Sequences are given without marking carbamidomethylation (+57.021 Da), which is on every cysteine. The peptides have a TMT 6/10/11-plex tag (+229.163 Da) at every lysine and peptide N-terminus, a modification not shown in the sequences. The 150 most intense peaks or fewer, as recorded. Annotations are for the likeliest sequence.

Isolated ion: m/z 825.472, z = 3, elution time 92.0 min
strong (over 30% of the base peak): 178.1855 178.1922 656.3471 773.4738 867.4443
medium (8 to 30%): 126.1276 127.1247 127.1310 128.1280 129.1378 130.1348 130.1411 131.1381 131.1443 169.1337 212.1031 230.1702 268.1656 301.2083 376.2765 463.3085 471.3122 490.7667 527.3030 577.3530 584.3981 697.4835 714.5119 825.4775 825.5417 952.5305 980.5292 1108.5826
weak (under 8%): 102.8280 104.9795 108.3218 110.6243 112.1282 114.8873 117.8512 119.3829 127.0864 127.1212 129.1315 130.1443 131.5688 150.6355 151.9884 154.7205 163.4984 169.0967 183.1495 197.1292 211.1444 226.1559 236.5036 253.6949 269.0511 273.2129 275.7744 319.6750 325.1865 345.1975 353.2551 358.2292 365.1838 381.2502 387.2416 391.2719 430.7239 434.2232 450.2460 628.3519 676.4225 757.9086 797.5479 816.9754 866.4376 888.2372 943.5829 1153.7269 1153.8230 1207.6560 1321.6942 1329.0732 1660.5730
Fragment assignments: 376.2765 = y1; 463.3085 = y2; 577.3530 = y3; 676.4225 = y4; 773.4738 = y5; 387.2416 = y5 2+; 943.5829 = y7; 1153.7269 = y9; 301.2083 = b1; 527.3030 = b3; 656.3471 = b4; 867.4443 = b6; 980.5292 = b7; 1108.5826 = b8; 1207.6560 = b9; 1321.6942 = b10; 273.2129 = a1; 628.3519 = a4; 952.5305 = a7; 825.4775 = prec 3+; 268.1656 = int. PLG; 325.1865 = int. PNI; 381.2502 = int. PLGI; 230.1702 = whole tag; 126.1276 = tag reporter; 127.1212 = tag reporter; 127.1247 = tag reporter; 127.1310 = tag reporter; 128.1280 = tag reporter; 129.1315 = tag reporter; 129.1378 = tag reporter; 130.1348 = tag reporter; 130.1411 = tag reporter; 130.1443 = tag reporter; 131.1381 = tag reporter; 131.1443 = tag reporter
Proposed sequence: APEEPNIQVNPLGIPVNSK 99%
Mods: only the fixed ones; Formula: C105[13C]8H186N26[15N]2O33; Share of listed intensity explained: 53%; Bond coverage: 14 of 18; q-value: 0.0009

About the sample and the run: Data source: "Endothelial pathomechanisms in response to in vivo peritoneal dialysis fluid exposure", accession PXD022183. The sample was taken from Homo sapiens. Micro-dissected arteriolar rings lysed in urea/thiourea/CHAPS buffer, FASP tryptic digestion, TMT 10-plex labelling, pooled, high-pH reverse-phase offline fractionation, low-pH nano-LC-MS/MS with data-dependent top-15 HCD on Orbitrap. Cleaved with trypsin. MS2 spectra: HCD, acquired on Q Exactive.